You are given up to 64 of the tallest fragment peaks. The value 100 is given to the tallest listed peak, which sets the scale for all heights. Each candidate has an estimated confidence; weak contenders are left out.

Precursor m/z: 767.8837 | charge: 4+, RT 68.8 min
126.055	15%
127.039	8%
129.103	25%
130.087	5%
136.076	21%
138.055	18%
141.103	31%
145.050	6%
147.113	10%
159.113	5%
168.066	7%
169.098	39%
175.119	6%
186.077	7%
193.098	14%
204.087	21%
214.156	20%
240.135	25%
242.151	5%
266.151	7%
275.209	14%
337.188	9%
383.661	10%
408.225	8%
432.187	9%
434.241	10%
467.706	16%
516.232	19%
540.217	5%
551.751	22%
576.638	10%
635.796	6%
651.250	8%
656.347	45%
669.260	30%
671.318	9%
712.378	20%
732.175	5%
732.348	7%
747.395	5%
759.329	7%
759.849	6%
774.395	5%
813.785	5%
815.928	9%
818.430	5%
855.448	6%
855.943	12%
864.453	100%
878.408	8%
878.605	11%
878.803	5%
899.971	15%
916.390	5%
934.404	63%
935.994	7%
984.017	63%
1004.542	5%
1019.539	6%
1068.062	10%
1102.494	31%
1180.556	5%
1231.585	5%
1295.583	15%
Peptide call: SNNHSEPPAPAPAAPPLSNNTTANNTIDKK
Probability correct: 0.90
Runners-up: nothing close
Elemental formula: C129H206N40O47; Error: +3.2 ppm; Cleavages seen: 13 of 29; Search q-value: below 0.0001; Neutral mass: 3067.506 Da; Order taken from the database: S1-S5, P12-A13, P16-T21, T22-D28
Assignments: y1 = 147.113 | y2 = 275.209 | y9 = 1004.542 | y15++ = 815.928 | y16++ = 864.453 | y16+++ = 576.638 | y17++ = 899.971 | y19++ = 984.017 | y19+++ = 656.347 | y20++ = 1019.539 | y21++ = 1068.062 | y21+++ = 712.378 | b5 = 540.217 | b6 = 669.260 | b7++ = 383.661 | b8++ = 432.187 | b9 = 934.404 | b9++ = 467.706 | b10++ = 516.232 | b11 = 1102.494 | b11++ = 551.751 | b13++ = 635.796 | b14++ = 671.318 | y1-H2O = 129.103 | y1-NH3 = 130.087 | y16-H2O++ = 855.448 | y16-NH3++ = 855.943 | b6-H2O = 651.250 | b9-H2O = 916.390 | b16-NH3++ = 759.849 | internal-PA-CO = 141.103 | internal-PA = 169.098 | internal-APA = 240.135 | internal-PPA = 266.151 | internal-PAPA = 337.188 | internal-PAPAA = 408.225 | internal-PPAPA = 434.241

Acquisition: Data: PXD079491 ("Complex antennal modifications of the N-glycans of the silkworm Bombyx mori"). In terms of species, the sample is from Bombyx mori. Sample details: extract: HILIC glycopeptide enrichment, trypsin in-solution digest. Proteins were digested with trypsin. How were the spectra acquired? On Q Exactive HF, using HCD.